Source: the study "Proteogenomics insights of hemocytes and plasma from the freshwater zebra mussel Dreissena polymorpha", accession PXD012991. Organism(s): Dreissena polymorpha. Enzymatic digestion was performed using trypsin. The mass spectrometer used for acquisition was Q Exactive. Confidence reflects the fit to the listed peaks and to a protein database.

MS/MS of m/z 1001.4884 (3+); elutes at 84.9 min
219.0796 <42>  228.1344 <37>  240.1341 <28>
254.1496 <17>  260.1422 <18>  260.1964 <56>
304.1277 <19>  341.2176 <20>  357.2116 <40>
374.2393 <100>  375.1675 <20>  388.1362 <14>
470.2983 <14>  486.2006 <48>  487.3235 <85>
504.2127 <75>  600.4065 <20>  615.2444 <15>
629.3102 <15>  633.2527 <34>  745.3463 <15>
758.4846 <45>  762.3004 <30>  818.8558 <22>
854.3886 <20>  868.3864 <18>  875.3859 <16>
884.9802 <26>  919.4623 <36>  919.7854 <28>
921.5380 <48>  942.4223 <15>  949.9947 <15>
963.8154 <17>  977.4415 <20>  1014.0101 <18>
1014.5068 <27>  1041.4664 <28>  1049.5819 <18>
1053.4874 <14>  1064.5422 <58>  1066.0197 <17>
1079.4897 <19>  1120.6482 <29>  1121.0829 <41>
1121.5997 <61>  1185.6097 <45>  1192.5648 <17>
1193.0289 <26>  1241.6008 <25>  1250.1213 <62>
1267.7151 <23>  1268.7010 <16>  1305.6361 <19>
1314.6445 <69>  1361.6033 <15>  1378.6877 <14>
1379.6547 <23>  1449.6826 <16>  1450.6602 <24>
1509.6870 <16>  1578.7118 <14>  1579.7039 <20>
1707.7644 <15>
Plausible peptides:
  DMKEEELTEEMRDVFAQYGTIINIK (99%)
Formula: C130H208N32O45S2
Calculated monoisotopic mass: 3001.4413 Da
Precursor mass error: +0.7 ppm
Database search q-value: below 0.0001
Source protein: RRM domain-containing protein (DPMN_128758, A0A9D4H026)
Residues: 117-141
Observed mass: 3001.443 Da
Stretches of unproven order: D1-M2, M11-D13, G19-T20, I24-K25
Ions assigned: 374.24 (y3) | 487.32 (y4) | 504.21 (b4) | 1314.64 (y22^2) | 1250.12 (y21^2) | 1064.54 (y18^2) | 260.20 (y2) | 486.20 (b4-H2O) | 921.54 (y8) | 758.48 (y7) | 1185.61 (y20^2) | 219.08 (a2) | 1121.08 (y19^2) | 357.21 (y3-NH3) | 228.13 (int. IN) | 919.46 (y23^3) | 633.25 (b5) | 762.30 (b6) | 1120.65 (y10) | 1041.47 (b17^2) | 1014.51 (y17^2+i) | 1193.03 (b20-H2O^2) | 884.98 (y15^2) | 1241.60 (y21-NH3^2) | 1267.72 (y11) | 818.86 (b13^2) | 375.17 (b3) | 977.44 (b16^2) | 341.22 (int. IIN) | 600.41 (y5) | 1305.64 (y22-H2O^2) | 1014.01 (y17^2) | 868.39 (b14^2) | 1049.58 (y9) | 260.14 (int. MK) | 875.39 (b7) | 615.24 (b5-H2O) | 470.30 (y4-NH3) | 388.14 (int. EEE) | 1378.69 (y23^2)